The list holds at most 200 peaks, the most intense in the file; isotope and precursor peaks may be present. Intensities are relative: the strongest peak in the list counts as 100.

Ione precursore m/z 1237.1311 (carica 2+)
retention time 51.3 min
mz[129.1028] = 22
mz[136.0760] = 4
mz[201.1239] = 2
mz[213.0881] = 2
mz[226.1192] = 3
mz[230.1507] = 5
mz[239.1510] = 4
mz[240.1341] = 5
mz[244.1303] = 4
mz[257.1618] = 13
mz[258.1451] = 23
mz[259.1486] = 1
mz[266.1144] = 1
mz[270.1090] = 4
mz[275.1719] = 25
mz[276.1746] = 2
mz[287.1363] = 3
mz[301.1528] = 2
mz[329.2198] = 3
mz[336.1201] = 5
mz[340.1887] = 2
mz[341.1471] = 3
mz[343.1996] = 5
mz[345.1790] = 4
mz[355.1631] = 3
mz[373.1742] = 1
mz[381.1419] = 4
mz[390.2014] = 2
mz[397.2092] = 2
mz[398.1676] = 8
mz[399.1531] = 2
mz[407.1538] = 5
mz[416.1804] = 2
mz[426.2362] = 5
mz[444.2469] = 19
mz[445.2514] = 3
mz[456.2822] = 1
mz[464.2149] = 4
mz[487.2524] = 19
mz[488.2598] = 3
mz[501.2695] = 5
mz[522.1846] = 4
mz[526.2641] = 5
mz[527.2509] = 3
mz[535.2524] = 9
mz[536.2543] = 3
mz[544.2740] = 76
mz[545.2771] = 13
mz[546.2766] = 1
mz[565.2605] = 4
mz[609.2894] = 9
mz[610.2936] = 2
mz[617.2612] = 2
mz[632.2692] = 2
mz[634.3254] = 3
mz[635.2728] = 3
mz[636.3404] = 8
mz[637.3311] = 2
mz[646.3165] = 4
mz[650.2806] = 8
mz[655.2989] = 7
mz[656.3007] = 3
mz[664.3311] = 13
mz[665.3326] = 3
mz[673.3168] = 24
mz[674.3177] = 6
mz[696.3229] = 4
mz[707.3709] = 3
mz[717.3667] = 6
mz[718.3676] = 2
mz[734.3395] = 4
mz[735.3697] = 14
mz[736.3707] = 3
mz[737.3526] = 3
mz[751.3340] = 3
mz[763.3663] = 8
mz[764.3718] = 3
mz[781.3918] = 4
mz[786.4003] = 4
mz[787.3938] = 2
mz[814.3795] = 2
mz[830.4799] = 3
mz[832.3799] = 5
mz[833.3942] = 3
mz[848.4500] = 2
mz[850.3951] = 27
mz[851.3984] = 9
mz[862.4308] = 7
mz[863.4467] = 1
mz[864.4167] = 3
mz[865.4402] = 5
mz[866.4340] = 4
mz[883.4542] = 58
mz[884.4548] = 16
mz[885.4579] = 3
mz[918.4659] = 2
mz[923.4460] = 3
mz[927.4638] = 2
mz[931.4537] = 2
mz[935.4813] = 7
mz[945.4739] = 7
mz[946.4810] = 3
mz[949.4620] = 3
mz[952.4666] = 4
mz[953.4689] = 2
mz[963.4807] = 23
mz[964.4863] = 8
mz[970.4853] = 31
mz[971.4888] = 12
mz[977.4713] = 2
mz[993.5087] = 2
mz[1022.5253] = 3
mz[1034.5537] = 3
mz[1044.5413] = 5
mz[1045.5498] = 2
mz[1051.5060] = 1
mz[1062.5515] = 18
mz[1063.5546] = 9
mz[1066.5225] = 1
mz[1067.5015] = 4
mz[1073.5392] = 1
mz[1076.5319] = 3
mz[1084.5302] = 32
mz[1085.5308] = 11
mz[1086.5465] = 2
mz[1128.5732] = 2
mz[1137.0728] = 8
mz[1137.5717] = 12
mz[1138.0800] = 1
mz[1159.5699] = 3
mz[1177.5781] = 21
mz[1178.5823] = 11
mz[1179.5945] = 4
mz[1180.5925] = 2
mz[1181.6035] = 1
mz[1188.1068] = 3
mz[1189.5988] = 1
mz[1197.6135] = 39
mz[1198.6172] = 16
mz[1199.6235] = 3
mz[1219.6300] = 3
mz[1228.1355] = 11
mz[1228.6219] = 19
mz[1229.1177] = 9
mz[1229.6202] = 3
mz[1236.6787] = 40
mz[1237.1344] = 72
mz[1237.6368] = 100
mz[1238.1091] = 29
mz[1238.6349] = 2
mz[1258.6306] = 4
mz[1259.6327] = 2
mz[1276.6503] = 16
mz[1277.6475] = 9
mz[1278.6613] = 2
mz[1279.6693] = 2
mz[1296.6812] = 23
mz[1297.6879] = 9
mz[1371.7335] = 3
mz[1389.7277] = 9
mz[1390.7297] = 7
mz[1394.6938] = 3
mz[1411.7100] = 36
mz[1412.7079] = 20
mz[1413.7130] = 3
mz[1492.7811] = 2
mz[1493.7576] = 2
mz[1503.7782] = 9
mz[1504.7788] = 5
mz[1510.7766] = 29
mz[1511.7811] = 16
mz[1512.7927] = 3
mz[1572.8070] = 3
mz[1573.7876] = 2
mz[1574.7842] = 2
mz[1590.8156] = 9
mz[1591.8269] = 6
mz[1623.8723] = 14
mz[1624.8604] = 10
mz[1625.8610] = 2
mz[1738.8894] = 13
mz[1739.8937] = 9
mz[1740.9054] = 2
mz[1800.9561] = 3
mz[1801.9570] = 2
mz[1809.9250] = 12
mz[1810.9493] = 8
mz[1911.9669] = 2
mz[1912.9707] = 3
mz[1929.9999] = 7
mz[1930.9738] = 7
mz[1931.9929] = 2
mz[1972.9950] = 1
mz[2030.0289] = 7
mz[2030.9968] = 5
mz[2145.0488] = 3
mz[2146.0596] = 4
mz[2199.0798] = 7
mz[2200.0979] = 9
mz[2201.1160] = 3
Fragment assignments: 275.1719 (y2), 390.2014 (y3), 487.2524 (y4), 544.2740 (y5), 673.3168 (y6), 786.4003 (y7), 883.4542 (y8), 970.4853 (y9), 1084.5302 (y10), 1197.6135 (y11), 1296.6812 (y12), 1411.7100 (y13), 1510.7766 (y14), 1623.8723 (y15), 1738.8894 (y16), 1809.9250 (y17), 1972.9950 (y18), 2030.0289 (y19), 2145.0488 (y20), 1137.0728 (y21^2+), 201.1239 (b2), 329.2198 (b3), 444.2469 (b4), 501.2695 (b5), 664.3311 (b6), 735.3697 (b7), 850.3951 (b8), 963.4807 (b9), 1062.5515 (b10), 1177.5781 (b11), 1276.6503 (b12), 1389.7277 (b13), 1503.7782 (b14), 1590.8156 (b15), 1800.9561 (b17), 1929.9999 (b18), 2199.0798 (b21), 129.1028 (y1-H2O), 257.1618 (y2-H2O), 258.1451 (y2-NH3), 373.1742 (y3-NH3), 526.2641 (y5-H2O), 527.2509 (y5-NH3), 865.4402 (y8-H2O), 1066.5225 (y10-H2O), 1067.5015 (y10-NH3), 1394.6938 (y13-NH3), 1492.7811 (y14-H2O), 1493.7576 (y14-NH3), 426.2362 (b4-H2O), 646.3165 (b6-H2O), 832.3799 (b8-H2O), 945.4739 (b9-H2O), 1044.5413 (b10-H2O), 1159.5699 (b11-H2O), 1258.6306 (b12-H2O), 1572.8070 (b15-H2O), 1573.7876 (b15-NH3), 787.3938 (b15-NH3^2+), 1911.9669 (b18-H2O), 1912.9707 (b18-NH3), 636.3404 (a6), 707.3709 (a7), 935.4813 (a9), 1034.5537 (a10), 1228.1355 (precursor-H2O^2+), 1228.6219 (precursor-NH3^2+), 1237.1344 (precursor^2+), 213.0881 (int. PD), 230.1507 (int. TK), 244.1303 (int. KD), 270.1090 (int. GPD), 301.1528 (int. KDG), 336.1201 (int. DGY), 340.1887 (int. PLE), 341.1471 (int. PDQ), 345.1790 (int. TKD), 397.2092 (int. PLEG), 398.1676 (int. GPDQ), 399.1531 (int. EGPD), 407.1538 (int. DGYA), 464.2149 (int. KDGY), 609.2894 (int. PLEGPD), 136.0760 (Imm-Y), 259.1486 (y2-NH3 13C), 276.1746 (y2 13C), 445.2514 (b4 13C), 488.2598 (y4 13C), 545.2771 (y5 13C), 546.2766 (y5 13C2), 610.2936 (int. PLEGPD 13C), 665.3326 (b6 13C), 674.3177 (y6 13C), 736.3707 (b7 13C), 851.3984 (b8 13C), 884.4548 (y8 13C), 885.4579 (y8 13C2), 946.4810 (b9-H2O 13C), 964.4863 (b9 13C), 971.4888 (y9 13C), 1045.5498 (b10-H2O 13C), 1063.5546 (b10 13C), 1085.5308 (y10 13C), 1137.5717 (y21^2+ 13C), 1138.0800 (y21^2+ 13C2), 1178.5823 (b11 13C), 1179.5945 (b11 13C2), 1180.5925 (b11 13C3), 1198.6172 (y11 13C), 1199.6235 (y11 13C2), 1229.1177 (precursor-NH3^2+ 13C), 1229.6202 (precursor-NH3^2+ 13C2), 1237.6368 (precursor^2+ 13C), 1259.6327 (b12-H2O 13C), 1277.6475 (b12 13C), 1278.6613 (b12 13C2), 1279.6693 (b12 13C3), 1297.6879 (y12 13C), 1390.7297 (b13 13C), 1412.7079 (y13 13C), 1413.7130 (y13 13C2), 1504.7788 (b14 13C), 1511.7811 (y14 13C), 1512.7927 (y14 13C2), 1574.7842 (b15-NH3 13C), 1591.8269 (b15 13C), 1739.8937 (y16 13C), 1740.9054 (y16 13C2), 1801.9570 (b17 13C), 2146.0596 (y20 13C), 2200.0979 (b21 13C), 2201.1160 (b21 13C2)
Best candidate: VTKDGYADIVDVLNSPLEGPDQK
Reliability: 99%
Elemental formula: C108H173N27O39 | Intensity explained: 82%

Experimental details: This one is from Homo sapiens. The enzyme used for digestion was trypsin. The data were collected using HCD fragmentation.